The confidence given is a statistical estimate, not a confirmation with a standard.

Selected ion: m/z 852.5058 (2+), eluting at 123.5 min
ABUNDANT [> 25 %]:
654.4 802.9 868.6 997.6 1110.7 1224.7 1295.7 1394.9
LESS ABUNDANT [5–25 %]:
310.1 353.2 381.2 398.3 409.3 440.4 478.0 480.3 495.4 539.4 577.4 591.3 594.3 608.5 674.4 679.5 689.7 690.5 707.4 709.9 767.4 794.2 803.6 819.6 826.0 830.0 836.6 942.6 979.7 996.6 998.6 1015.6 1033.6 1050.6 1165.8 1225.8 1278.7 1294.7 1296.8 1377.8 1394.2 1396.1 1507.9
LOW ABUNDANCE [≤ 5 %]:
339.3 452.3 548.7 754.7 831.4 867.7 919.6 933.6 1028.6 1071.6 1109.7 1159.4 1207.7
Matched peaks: 310.1 = b3, 339.3 = y3, 381.2 = a4, 409.3 = b4, 440.4 = y4, 452.3 = a5, 480.3 = b5, 539.4 = y5, 577.4 = b6-NH3, 594.3 = b6, 654.4 = y6, 679.5 = a7, 690.5 = b7-NH3, 707.4 = b7, 754.7 = y14(2+), 767.4 = y7, 794.2 = y15-H2O(2+), 802.9 = y15(2+), 819.6 = b8-NH3, 836.6 = b8, 868.6 = y8, 919.6 = b9-H2O, 997.6 = y9, 998.6 = y9 iso1, 1033.6 = b10-NH3, 1050.6 = b10, 1110.7 = y10, 1165.8 = b11, 1207.7 = y11-NH3, 1224.7 = y11, 1225.8 = y11 iso1, 1278.7 = y12-NH3, 1295.7 = y12, 1296.8 = y12 iso1, 1377.8 = y13-NH3, 1394.9 = y13, 1507.9 = y14
Top candidate: VPIVANLETLDVTALK(+8) (prob. 99%)
Elemental formula: C71[13C]6H134N16[15N]2O24; Precursor mass error: +0.6 ppm; Cleavages seen: 13 of 15; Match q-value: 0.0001; Taxon: Staphylococcus aureus

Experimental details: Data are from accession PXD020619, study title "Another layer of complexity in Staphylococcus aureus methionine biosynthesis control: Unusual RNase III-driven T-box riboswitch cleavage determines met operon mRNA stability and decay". Sample species: Staphylococcus aureus subsp. aureus str. Newman. Digestion enzyme: trypsin. The spectra were recorded with CID fragmentation. Fragments were measured at unit resolution, so match them within 0.5 m/z.